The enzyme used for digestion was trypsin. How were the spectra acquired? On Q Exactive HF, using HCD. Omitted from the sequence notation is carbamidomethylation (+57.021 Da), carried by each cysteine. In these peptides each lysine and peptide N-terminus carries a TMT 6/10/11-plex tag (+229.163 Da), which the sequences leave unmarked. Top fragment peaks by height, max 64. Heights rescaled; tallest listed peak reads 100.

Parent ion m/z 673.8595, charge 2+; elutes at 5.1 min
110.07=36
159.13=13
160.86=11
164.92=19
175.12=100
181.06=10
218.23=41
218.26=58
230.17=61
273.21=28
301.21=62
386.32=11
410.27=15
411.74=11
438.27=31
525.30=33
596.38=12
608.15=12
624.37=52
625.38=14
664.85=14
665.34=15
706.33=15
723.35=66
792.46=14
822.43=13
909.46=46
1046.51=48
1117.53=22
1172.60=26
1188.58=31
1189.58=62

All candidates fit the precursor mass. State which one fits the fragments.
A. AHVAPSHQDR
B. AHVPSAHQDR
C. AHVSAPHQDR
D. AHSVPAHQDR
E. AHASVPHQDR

Pick D, AHSVPAHQDR.

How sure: 0.99
Assigned peaks: 175.12 = y1 | 723.35 = y6 | 822.43 = y7 | 909.46 = y8 | 1046.51 = y9 | 301.21 = b1 | 438.27 = b2 | 525.30 = b3 | 624.37 = b4 | 792.46 = b6 | 1172.60 = b9 | 706.33 = y6-NH3 | 273.21 = a1 | 410.27 = a2 | 664.85 = prec-H2O²⁺ | 665.34 = prec-NH3²⁺ | 110.07 = immonium H | 230.17 = intact tag